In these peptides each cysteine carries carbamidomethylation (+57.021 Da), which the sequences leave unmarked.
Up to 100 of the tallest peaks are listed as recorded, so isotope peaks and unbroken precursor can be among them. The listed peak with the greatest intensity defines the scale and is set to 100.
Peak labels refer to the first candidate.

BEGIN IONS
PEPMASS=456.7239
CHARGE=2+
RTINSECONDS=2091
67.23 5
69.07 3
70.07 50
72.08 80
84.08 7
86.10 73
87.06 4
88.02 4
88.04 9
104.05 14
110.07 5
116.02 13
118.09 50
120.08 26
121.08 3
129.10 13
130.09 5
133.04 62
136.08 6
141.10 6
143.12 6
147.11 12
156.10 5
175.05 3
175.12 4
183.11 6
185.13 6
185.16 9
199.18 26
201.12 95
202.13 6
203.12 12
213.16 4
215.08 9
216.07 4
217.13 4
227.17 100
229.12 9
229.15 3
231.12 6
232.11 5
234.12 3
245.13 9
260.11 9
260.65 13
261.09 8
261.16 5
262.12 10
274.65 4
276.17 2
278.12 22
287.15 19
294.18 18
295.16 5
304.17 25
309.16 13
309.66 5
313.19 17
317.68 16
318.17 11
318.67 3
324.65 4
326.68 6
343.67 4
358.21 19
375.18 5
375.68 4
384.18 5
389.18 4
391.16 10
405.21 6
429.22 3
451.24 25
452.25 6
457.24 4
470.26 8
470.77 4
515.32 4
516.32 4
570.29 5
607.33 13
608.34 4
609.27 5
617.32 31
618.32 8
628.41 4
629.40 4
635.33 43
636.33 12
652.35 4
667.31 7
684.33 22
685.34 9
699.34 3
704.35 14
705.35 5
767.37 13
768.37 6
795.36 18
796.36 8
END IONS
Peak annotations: 72.08 immonium V | 133.04 immonium C(cam) | 118.09 y1 | 70.07 immonium P | 635.33 b5 | 617.32 b5-18 | 120.08 immonium F | 304.17 b2 | 451.24 b3 | 278.12 y2 | 287.15 b2-17 | 795.36 b6 | 767.37 a6 | 607.33 a5 | 309.16 b5-18^2+ | 636.33 b5 isotope | 260.11 y2-18 | 796.36 b6 isotope | 618.32 b5-18 isotope | 452.25 b3 isotope | 768.37 a6 isotope | 609.27 y5 | 309.66 b5-18^2+ isotope | 608.34 a5 isotope | 389.18 b6-18^2+ | 274.65 b4^2+ | 121.08 immonium F isotope
Assignment: FRFPSCV [98%]
Modified residues: only the fixed ones
Molecular formula: C42H61N11O10S
Calculated monoisotopic mass: 911.4324 Da
Explained intensity: 42%
Cleavages seen: 5 of 6
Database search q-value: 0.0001
Source protein: Enolase (NEZAVI_LOCUS12831, A0A9P0HMG5)
Residues: 446-452
Measured neutral mass: 911.433 Da

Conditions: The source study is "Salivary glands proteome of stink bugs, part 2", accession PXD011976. The sample derives from Nezara viridula. Sample conditions: material: salivary glands; sex and stage: mature female; extract: soluble protein extract, trypsin digest. Digested with trypsin. Data acquired on Q Exactive Plus.